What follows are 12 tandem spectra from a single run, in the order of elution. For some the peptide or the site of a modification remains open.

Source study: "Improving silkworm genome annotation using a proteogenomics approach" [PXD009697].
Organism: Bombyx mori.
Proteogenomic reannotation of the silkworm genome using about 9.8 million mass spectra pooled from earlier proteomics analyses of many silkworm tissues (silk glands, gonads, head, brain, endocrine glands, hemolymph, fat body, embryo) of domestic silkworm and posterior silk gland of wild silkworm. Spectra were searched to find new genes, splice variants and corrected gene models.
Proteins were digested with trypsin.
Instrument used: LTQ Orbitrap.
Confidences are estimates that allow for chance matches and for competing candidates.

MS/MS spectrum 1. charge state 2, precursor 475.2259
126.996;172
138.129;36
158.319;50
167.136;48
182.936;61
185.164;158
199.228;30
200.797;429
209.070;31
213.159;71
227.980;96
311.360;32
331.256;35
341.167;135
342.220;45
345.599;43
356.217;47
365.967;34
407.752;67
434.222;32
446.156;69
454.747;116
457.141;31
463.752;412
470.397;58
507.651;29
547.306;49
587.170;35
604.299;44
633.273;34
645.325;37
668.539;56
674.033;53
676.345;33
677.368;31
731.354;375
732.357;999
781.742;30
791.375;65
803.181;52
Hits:
1) TGN[Deamidated]EIDATK - 75%
Neutral mass: 948.437 Da
Ions assigned: [(434.222, "y4"), (547.306, "y5 +I"), (676.345, "y6 +E"), (791.375, "y7 +N[Deamidated]")]

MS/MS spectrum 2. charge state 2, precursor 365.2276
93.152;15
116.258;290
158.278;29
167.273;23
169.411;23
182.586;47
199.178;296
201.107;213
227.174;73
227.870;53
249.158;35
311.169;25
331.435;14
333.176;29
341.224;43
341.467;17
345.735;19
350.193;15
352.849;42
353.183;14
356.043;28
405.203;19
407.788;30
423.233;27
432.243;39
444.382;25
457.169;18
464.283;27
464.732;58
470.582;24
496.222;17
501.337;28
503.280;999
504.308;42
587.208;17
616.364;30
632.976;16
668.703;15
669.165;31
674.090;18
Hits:
1) LIAVGQ[Deamidated]K - 80%
Neutral mass: 728.441 Da
Ions assigned: [(333.176, "y3 +GQ[Deamidated]K"), (432.243, "y4 +V"), (503.280, "y5 +A"), (616.364, "y6 +I"), (227.174, "b2 +LI"), (199.178, "a2")]

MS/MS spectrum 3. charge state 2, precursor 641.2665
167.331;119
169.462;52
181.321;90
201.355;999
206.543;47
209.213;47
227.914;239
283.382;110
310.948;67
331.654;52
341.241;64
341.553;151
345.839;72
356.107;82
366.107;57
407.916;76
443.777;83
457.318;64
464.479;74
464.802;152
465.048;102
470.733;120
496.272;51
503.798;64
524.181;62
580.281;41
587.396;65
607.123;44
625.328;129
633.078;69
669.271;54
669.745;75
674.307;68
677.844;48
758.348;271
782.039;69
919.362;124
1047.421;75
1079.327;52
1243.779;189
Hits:
1) YAGAC[+58.0055]PVC[+58.0055]PER - 55%
Neutral mass: 1280.518 Da
Ions assigned: [(758.348, "y6"), (919.362, "y7 +C[+58.0055]"), (1047.421, "y9 +GA"), (524.181, "b5")]

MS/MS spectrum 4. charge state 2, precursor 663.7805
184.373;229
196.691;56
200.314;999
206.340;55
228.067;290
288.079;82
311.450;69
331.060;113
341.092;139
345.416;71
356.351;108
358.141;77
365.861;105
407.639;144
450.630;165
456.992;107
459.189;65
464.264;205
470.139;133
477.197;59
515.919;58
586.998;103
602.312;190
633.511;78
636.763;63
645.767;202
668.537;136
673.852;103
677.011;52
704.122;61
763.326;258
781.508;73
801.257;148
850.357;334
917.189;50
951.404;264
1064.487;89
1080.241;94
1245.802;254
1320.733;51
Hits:
1) C[+58.0055]TLTSC[+58.0055]PTEAGK - 90%
Neutral mass: 1325.546 Da
Ions assigned: [(602.312, "y6"), (763.326, "y7 +C[+58.0055]"), (850.357, "y8 +S"), (951.404, "y9 +T"), (1064.487, "y10 +L"), (477.197, "b4"), (358.141, "b3-H2O"), (459.189, "b4-H2O")]

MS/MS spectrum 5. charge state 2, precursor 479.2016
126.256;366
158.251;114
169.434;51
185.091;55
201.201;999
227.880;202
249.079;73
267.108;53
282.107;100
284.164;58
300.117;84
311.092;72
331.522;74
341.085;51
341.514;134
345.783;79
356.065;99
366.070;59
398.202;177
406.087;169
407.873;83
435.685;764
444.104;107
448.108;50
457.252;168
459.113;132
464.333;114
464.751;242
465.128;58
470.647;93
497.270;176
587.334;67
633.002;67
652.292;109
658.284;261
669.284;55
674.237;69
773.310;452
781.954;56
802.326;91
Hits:
1) SPDC[+58.0055]VLEH - 90%
Neutral mass: 956.389 Da
Ions assigned: [(398.202, "y3 +LEH"), (497.270, "y4 +V"), (658.284, "y5 +C[+58.0055]"), (773.310, "y6 +D"), (435.685, "y7++ +P"), (185.091, "b2 +SP"), (300.117, "b3 +D"), (802.326, "b7"), (267.108, "y2-H2O"), (282.107, "b3-H2O")]

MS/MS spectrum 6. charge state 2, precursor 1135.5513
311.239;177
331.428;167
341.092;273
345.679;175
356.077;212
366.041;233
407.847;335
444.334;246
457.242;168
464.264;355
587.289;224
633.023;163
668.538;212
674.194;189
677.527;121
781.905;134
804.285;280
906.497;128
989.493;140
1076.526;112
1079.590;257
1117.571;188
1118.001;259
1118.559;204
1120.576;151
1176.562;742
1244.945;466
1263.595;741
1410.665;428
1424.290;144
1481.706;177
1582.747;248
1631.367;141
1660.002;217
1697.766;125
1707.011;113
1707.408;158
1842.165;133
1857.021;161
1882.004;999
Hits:
1) SATISLDTAFSPHENYLQ[Deamidated]FK - 35%
2) SATISLDTAFSPHEN[Deamidated]YLQFK - 15%
The doubt is over which residue is modified.
Neutral mass: 2269.088 Da
Ions assigned (best match): [(1176.562, "y9"), (1263.595, "y10 +S"), (1410.665, "y11 +F"), (1481.706, "y12 +A"), (1582.747, "y13 +T"), (1697.766, "y14 +D"), (989.493, "b10-H2O"), (1076.526, "b11-H2O")]

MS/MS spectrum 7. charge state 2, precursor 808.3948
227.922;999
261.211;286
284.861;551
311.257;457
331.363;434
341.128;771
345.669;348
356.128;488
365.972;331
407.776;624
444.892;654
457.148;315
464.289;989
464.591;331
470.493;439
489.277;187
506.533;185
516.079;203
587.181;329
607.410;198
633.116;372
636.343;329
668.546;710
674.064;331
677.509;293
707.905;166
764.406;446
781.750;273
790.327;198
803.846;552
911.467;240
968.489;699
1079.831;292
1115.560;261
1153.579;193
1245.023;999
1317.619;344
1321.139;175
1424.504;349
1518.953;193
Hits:
1) GAGLSDFGFGAFSGLGR - 90%
Mass error: -2.5 ppm
Neutral mass: 1614.775 Da
Ions assigned: [(489.277, "y5"), (636.343, "y6 +F"), (764.406, "y8 +GA"), (911.467, "y9 +F"), (968.489, "y10 +G"), (1115.560, "y11 +F"), (1317.619, "y13 +SD")]

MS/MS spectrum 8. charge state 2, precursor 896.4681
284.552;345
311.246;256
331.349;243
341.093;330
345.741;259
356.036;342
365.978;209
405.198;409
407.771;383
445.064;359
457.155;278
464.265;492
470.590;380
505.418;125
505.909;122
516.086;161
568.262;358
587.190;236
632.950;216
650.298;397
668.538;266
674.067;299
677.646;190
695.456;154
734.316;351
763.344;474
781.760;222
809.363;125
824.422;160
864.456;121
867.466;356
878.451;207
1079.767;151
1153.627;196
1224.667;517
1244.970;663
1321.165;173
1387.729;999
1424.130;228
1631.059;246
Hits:
1) THLLFLDAELAYPTST - 60%
Neutral mass: 1790.922 Da
Ions assigned: [(405.198, "y4"), (568.262, "y5 +Y"), (1153.627, "b10"), (1224.667, "b11 +A"), (1387.729, "b12 +Y")]

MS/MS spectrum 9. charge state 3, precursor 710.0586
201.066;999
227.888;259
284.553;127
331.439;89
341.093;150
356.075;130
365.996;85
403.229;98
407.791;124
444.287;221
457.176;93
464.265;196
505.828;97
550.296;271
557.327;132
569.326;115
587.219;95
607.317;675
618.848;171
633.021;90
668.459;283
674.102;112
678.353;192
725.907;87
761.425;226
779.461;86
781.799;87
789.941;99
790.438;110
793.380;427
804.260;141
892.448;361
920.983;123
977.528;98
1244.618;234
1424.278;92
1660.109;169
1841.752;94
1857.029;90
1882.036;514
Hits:
1) IDLSKPGVIVN[Deamidated]VVN[Deamidated]AGFDLR - 85%
Mass error: -1.7 ppm
Neutral mass: 2127.154 Da
Ions assigned: [(403.229, "y3 +DLR"), (550.296, "y4 +F"), (607.317, "y5 +G"), (678.353, "y6 +A"), (793.380, "y7 +N[Deamidated]"), (892.448, "y8 +V"), (557.327, "b5"), (569.326, "b11++"), (725.907, "b14++ +VVN[Deamidated]"), (761.425, "b15++ +A"), (789.941, "b16++ +G"), (920.983, "b18++ +FD"), (977.528, "b19++ +L"), (1882.036, "y18-H2O"), (790.438, "b16++ isotope")]

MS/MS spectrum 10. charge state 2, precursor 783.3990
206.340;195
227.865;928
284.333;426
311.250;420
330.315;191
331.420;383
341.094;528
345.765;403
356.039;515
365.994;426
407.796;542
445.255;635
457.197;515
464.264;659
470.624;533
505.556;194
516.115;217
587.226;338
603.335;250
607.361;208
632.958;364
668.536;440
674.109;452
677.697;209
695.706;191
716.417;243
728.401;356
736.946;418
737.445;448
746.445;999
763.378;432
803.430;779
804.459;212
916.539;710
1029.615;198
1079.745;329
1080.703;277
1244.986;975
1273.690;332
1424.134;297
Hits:
1) YEDQ[Deamidated]IISIIN[Deamidated]DLK - 75%
Neutral mass: 1564.783 Da
Ions assigned: [(603.335, "y5"), (716.417, "y6 +I"), (916.539, "y8 +IS"), (1029.615, "y9 +I"), (1273.690, "y11 +DQ[Deamidated]")]

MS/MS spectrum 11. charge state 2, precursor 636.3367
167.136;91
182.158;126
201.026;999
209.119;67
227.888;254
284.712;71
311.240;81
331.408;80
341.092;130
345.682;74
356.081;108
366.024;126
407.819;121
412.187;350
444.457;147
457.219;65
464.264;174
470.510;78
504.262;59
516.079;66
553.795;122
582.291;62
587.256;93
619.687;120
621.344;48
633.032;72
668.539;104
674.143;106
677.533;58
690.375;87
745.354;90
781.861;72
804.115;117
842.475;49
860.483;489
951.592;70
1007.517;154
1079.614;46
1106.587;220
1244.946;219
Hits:
1) IGVGSLYGLM[Oxidation]VF - 80%
Neutral mass: 1270.659 Da
Ions assigned: [(412.187, "y3 +M[Oxidation]VF"), (582.291, "y5 +GL"), (745.354, "y6 +Y"), (690.375, "b7"), (860.483, "b9 +GL"), (1007.517, "b10 +M[Oxidation]"), (1106.587, "b11 +V"), (842.475, "b9-H2O")]

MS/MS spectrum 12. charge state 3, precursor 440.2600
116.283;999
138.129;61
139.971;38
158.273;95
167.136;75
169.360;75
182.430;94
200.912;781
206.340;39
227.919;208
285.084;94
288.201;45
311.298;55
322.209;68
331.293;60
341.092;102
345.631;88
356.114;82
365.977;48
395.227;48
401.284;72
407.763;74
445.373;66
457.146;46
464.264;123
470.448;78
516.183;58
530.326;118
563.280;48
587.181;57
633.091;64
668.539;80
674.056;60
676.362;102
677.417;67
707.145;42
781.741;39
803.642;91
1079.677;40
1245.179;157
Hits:
1) KSAEFLLQ[Deamidated]LLR - 70%
Neutral mass: 1317.758 Da
Ions assigned: [(288.201, "y2 +LR"), (401.284, "y3 +L"), (530.326, "y4 +Q[Deamidated]"), (322.209, "y5++ +L"), (563.280, "b5"), (676.362, "b6 +L"), (395.227, "b7++ +L")]